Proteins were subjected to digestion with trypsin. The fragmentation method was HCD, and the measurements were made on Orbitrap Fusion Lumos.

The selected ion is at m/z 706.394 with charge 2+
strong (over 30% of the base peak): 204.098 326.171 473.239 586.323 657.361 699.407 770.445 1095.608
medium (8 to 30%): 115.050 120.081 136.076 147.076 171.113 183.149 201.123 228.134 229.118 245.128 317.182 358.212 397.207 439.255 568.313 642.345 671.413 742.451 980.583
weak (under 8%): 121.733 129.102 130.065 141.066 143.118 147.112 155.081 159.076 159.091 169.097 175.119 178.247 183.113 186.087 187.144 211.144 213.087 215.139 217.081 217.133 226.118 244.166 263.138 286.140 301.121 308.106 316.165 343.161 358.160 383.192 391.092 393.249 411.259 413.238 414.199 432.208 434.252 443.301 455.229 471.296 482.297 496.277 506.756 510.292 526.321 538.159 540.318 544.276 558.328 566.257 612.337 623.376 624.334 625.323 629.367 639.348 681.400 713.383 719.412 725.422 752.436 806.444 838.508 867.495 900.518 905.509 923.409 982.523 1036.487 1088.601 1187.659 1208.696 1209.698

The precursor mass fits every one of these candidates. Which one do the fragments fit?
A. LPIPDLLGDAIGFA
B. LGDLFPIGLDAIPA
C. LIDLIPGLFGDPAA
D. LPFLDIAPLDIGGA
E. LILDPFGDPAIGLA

Candidate D. Matched b and y ions stand at 1 for A, 2 for B, 0 for C, 16 for D and 2 for E.

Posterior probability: 99%
What each peak is: 147.076 (y2), 204.098 (y3), 317.182 (y4), 432.208 (y5), 642.345 (y7), 713.383 (y8), 211.144 (b2), 358.212 (b3), 471.296 (b4), 586.323 (b5), 699.407 (b6), 770.445 (b7), 867.495 (b8), 980.583 (b9), 1095.608 (b10), 1208.696 (b11), 186.087 (y3-18), 414.199 (y5-18), 624.334 (y7-18), 568.313 (b5-18), 681.400 (b6-18), 752.436 (b7-18), 183.149 (a2), 443.301 (a4), 558.328 (a5), 671.413 (a6), 742.451 (a7), 115.050 (internal GG), 143.118 (internal IG-28), 169.097 (internal AP), 171.113 (internal IG), 201.123 (internal LD-28), 217.133 (internal PF-28), 228.134 (internal IGG), 229.118 (internal LD), 245.128 (internal PF), 286.140 (internal DIG), 326.171 (internal PLD), 343.161 (internal DIGG), 397.207 (internal DIAP), 413.238 (internal LDIA), 439.255 (internal PLDI), 473.239 (internal PFLD), 496.277 (internal PLDIG), 657.361 (internal PFLDIA), 120.081 (immonium F), 1209.698 (b11 M+1)